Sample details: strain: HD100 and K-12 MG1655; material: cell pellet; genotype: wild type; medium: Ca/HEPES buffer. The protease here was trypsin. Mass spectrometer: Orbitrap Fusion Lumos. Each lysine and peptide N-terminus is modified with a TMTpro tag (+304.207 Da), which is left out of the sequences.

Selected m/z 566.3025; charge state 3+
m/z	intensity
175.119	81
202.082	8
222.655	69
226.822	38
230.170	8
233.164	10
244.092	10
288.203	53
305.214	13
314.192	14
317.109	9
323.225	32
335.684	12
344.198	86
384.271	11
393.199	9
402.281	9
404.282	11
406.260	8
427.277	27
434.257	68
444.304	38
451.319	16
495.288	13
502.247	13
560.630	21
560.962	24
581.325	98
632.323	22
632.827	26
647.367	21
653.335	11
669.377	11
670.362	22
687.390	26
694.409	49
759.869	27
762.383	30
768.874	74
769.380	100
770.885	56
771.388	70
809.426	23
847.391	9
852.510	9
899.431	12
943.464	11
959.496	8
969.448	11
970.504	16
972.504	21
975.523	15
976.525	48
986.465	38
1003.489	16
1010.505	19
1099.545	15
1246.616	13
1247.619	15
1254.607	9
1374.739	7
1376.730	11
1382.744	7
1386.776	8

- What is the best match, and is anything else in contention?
  EFLSNDQDIRR
Estimated probability: 99%

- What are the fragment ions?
  175.119,y1
202.082,int SN
222.655,y3++
244.092,int DQ
305.214,tag ion
314.192,y2-NH3
317.109,int SND
335.684,y5-NH3++
344.198,y5++
393.199,y6-NH3++
406.260,a1
427.277,y3-NH3
434.257,b1
444.304,y3
502.247,y8++
560.630,prec-NH3+++
560.962,prec-NH3+++ isotope
581.325,b2
632.323,y10++
632.827,y10++ isotope
669.377,y5-H2O
670.362,y5-NH3
687.390,y5
694.409,b3
899.431,y7-NH3
986.465,y8-NH3
1003.489,y8
1010.505,b6
1099.545,y9-NH3
1246.616,y10-NH3
1247.619,y10-NH3 isotope